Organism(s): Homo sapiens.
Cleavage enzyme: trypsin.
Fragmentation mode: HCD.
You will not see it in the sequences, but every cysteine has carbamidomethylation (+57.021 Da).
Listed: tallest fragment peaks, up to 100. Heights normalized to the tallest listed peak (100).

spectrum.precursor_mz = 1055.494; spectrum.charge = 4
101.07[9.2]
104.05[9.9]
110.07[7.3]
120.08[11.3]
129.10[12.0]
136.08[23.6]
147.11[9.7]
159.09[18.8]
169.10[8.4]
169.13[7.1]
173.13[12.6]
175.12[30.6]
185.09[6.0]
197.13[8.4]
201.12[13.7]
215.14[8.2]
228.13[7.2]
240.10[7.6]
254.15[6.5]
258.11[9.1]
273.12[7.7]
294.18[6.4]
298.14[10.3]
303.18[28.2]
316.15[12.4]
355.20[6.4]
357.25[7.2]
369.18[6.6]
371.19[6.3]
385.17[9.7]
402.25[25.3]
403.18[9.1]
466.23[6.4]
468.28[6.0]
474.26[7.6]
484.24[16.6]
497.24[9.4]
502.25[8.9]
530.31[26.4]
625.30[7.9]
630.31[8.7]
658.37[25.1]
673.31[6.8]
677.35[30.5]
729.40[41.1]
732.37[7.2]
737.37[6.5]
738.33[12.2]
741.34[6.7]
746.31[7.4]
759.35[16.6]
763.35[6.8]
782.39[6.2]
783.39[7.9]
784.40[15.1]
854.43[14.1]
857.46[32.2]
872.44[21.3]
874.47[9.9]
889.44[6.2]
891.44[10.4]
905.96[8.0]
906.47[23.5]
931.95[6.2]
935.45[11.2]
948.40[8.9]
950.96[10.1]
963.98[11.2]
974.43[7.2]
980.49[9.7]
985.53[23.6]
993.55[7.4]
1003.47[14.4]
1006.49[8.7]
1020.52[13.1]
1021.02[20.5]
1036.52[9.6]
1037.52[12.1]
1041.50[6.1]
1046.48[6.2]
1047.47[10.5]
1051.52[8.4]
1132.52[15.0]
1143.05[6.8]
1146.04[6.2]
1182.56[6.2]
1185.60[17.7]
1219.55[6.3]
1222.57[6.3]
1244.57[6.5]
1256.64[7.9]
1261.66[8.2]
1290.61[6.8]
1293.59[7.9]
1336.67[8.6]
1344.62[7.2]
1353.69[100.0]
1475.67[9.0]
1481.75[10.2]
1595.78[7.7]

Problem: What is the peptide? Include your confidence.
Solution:
* SLDSVQELMESGQAVGGMVTTTTDWNQPAEAQQAQQVQR 0.99

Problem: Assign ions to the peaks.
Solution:
- 101.07: imm(Q)
- 104.05: imm(M)
- 159.09: imm(W)
- 169.10: int PA
- 173.13: a2
- 175.12: y1
- 201.12: b2
- 228.13: int VQ
- 240.10: int QE-H2O
- 258.11: int QE
- 273.12: int SGQ
- 298.14: b3-H2O
- 303.18: y2
- 316.15: b3
- 369.18: int PAEA
- 371.19: int QEL
- 385.17: b4-H2O
- 402.25: y3
- 403.18: b4
- 474.26: a5
- 484.24: b5-H2O
- 497.24: int PAEAQ
- 502.25: b5
- 530.31: y4
- 625.30: int PAEAQQ
- 630.31: b6
- 658.37: y5
- 677.35: y12^2+
- 729.40: y6
- 732.37: y13-H2O^2+
- 741.34: b7-H2O
- 759.35: b7
- 854.43: b8-H2O
- 857.46: y7
- 872.44: b8
- 891.44: y15^2+
- 985.53: y8
- 1003.47: b9
- 1132.52: b10
- 1185.60: y10
- 1219.55: b11
- 1256.64: y11
- 1336.67: y12-NH3
- 1353.69: y12
- 1475.67: b14
- 1481.75: y13
- 1595.78: y14

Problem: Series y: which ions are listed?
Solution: y1, y2, y3, y4, y5, y6, y7, y8, y10, y11, y12, y13, y14 and y15.